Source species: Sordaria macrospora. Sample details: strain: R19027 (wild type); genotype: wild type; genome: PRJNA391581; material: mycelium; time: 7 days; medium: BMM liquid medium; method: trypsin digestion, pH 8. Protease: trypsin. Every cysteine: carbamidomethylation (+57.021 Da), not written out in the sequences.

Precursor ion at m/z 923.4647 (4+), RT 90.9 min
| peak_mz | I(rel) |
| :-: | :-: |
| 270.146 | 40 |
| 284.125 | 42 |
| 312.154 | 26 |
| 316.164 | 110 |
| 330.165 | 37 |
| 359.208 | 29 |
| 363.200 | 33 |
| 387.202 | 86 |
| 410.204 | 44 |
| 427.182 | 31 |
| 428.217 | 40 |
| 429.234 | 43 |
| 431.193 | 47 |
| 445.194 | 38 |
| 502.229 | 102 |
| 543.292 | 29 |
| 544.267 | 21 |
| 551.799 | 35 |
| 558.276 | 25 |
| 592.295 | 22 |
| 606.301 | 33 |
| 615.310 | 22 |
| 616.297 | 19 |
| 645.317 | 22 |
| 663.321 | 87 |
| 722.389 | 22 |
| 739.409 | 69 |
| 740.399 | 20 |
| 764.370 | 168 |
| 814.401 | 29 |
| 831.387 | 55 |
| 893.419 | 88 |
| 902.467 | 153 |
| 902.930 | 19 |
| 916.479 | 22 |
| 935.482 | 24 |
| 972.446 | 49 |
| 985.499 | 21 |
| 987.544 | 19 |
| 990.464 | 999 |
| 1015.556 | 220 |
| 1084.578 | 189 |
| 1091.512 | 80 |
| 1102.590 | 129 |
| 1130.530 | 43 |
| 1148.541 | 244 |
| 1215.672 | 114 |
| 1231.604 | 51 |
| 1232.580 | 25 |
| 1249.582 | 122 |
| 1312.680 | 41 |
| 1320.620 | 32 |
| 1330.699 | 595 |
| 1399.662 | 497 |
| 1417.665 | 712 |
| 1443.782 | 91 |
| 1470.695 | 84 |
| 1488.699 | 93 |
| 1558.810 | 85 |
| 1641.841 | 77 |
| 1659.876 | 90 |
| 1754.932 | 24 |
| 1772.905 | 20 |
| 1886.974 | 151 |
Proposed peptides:
#1 VGTERPVYLSLDIDTLDPAFAPATGTPETGGWSTR | secure, 99%
Modifications: none
Calculated monoisotopic mass: 3689.8213 Da
Matched intensity: 87%
Bond coverage: 21 of 34
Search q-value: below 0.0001
Source protein: agmatinase (SMACR_04037, A0A8S8ZX87)
Location: 295-329
Precursor neutral mass: 3689.830 Da
Order not fixed by the main ion series: V1-R5, P6-V7, T15-F20, G31-W32, S33-R35
Peaks accounted for: 270.146 = int(PAT); 284.125 = int(DPA); 312.154 = int(IDT-18); 316.164 = int(PAF); 330.165 = int(IDT); 363.200 = y3; 387.202 = int(PAFA); 428.217 = int(PATGT); 429.234 = int(LSLD); 431.193 = int(DPAF); 445.194 = int(DIDT); 543.292 = b5; 551.799 = b10(2+); 606.301 = y5; 663.321 = y6; 722.389 = b13(2+); 739.409 = b7; 764.370 = y7; 893.419 = y8; 902.467 = b8; 935.482 = b17-18(2+); 972.446 = y9-18; 990.464 = y9; 1015.556 = b9; 1084.578 = b10-18; 1091.512 = y10; 1102.590 = b10; 1130.530 = y11-18; 1148.541 = y11; 1215.672 = b11; 1249.582 = y12; 1312.680 = b12-18; 1320.620 = y13; 1330.699 = b12; 1399.662 = y14-18; 1417.665 = y14; 1443.782 = b13; 1470.695 = y15-18; 1488.699 = y15; 1558.810 = b14; 1641.841 = b15-18; 1754.932 = b16-18